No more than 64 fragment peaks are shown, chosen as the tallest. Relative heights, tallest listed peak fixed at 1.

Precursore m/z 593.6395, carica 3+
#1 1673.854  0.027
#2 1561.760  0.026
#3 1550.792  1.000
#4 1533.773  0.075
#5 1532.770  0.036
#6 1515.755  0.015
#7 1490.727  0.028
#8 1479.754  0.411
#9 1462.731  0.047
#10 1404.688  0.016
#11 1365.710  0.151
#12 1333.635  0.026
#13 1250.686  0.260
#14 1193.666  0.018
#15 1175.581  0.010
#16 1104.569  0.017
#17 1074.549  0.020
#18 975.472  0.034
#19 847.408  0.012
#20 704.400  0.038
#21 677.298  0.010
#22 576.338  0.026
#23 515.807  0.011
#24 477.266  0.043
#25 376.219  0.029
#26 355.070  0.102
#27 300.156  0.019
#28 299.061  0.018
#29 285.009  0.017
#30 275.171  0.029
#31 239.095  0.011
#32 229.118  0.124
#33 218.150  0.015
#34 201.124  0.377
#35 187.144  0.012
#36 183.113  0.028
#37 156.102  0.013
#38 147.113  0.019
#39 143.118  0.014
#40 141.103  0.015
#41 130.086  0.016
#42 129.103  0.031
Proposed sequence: DLANDGYRAVQVTTGAK
Reliability: 0.99
Mods: none
Chemical formula: C75H123N23O27
Calculated monoisotopic mass: 1777.8959 Da
Share of listed intensity explained: 86%
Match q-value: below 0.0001
Peak annotations: 1550.792: y15+; 1479.754: y14+; 201.124: a2+; 1250.686: y12+; 1365.710: y13+; 229.118: b2+; 1533.773: y15-NH3+; 1462.731: y14-NH3+; 477.266: y5+; 704.400: y7+; 1532.770: y15-H2O+; 129.103: y1-H2O+; 275.171: y3+; 376.219: y4+; 1561.760: b15+; 576.338: y6+; 300.156: b3+; 147.113: y1+; 1193.666: y11+; 130.086: y1-NH3+; 218.150: y2+; 515.807: y10++

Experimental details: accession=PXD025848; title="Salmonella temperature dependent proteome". The biological material was derived from Salmonella enterica subsp. enterica serovar Typhimurium str. 14028S. The proteins underwent trypsin digestion. Note that the instrument was Q Exactive.